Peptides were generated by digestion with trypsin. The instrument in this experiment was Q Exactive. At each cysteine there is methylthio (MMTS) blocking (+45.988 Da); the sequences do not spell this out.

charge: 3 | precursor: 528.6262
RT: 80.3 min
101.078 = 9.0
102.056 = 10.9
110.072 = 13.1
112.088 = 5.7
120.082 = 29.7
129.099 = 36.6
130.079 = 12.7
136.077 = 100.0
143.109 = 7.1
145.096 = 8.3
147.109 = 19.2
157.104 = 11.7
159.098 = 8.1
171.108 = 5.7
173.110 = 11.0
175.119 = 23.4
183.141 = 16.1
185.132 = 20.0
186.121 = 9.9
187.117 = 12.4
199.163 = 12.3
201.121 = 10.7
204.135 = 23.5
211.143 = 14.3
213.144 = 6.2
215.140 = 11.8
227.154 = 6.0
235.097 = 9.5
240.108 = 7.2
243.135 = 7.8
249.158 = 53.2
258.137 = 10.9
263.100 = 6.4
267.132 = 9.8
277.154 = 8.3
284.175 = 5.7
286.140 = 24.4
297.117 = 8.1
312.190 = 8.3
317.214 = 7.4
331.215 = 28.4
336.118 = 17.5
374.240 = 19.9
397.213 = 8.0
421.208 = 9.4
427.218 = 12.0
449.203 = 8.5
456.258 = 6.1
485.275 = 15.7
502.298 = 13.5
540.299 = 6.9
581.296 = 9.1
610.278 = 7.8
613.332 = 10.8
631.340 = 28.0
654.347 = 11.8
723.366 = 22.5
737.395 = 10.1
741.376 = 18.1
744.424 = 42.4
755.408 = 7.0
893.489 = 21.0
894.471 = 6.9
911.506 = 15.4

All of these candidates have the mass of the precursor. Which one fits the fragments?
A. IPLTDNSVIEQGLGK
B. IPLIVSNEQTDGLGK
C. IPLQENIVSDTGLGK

The answer is A, IPLTDNSVIEQGLGK. Ion types: b and y; matched: 10 for A, 4 for B and 4 for C.

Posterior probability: 99%
Assigned peaks: {"744.424": "y7+", "631.340": "y6+", "204.135": "y2+", "723.366": "b7-H2O+", "374.240": "y4+", "741.376": "b7+", "485.275": "y5-NH3+", "211.143": "b2+", "502.298": "y5+", "427.218": "internal PLTD", "654.347": "b6+", "102.056": "imm. E", "613.332": "y6-H2O+", "312.190": "internal PLT", "243.135": "y5-NH3++", "317.214": "y3+", "540.299": "b5+"}